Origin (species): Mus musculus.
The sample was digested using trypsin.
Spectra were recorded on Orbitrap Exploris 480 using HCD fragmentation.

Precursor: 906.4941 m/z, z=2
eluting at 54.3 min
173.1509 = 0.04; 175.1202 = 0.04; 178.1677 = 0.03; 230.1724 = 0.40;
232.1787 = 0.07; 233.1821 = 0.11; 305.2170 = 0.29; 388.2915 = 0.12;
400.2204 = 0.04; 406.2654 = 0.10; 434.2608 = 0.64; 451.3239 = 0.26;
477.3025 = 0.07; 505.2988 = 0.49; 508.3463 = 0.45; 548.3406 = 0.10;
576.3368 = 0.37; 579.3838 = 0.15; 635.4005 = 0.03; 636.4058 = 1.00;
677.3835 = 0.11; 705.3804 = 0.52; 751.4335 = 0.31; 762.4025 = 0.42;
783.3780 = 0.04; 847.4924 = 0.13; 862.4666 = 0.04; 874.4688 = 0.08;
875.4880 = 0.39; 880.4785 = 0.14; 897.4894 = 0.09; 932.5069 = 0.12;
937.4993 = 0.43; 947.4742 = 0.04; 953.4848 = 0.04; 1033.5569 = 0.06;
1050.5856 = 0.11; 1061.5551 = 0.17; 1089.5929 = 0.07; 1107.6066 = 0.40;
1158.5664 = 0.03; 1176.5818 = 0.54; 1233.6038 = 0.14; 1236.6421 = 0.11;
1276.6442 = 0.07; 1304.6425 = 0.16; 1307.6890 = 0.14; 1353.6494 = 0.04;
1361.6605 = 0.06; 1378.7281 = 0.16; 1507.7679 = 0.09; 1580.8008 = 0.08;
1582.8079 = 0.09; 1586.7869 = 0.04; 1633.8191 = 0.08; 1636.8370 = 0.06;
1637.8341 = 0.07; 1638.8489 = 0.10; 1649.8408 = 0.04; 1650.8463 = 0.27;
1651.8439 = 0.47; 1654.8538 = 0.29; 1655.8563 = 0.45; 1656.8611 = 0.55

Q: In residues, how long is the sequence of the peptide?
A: The peptide has 13 residues.

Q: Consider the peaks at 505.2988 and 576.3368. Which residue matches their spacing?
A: They sit 71.0380 apart, and that matches alanine (A) (residue mass 71.0371).

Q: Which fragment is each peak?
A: 636.4058 -> y4 | 434.2608 -> b1 | 1176.5818 -> b9 | 705.3804 -> b4 | 505.2988 -> b2 | 508.3463 -> y2 | 937.4993 -> y7 | 762.4025 -> b5 | 1107.6066 -> y9 | 875.4880 -> b6 | 576.3368 -> b3 | 751.4335 -> y5 | 305.2170 -> intact tag | 451.3239 -> y1 | 1061.5551 -> b8 | 1304.6425 -> b11 | 1378.7281 -> y12 | 579.3838 -> y3 | 880.4785 -> y6 | 1233.6038 -> b10 | 1307.6890 -> y11 | 847.4924 -> a6 | 932.5069 -> b7 | 1236.6421 -> y10 | 677.3835 -> a4 | 1050.5856 -> y8 | 406.2654 -> a1 | 548.3406 -> a3 | 897.4894 -> prec-18^2 | 477.3025 -> a2 | 1276.6442 -> a11 | 1089.5929 -> y9-18 | 1361.6605 -> b12 | 1033.5569 -> y8-17 | 862.4666 -> y6-18 | 1158.5664 -> b9-18

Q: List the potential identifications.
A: (tmtpro)-EAAEGLGEDGAGK(tmtpro)
Reliability: firm

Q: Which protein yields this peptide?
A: Capping protein inhibiting regulator of actin like (Cracdl, E9Q3M9), residues 13 to 25.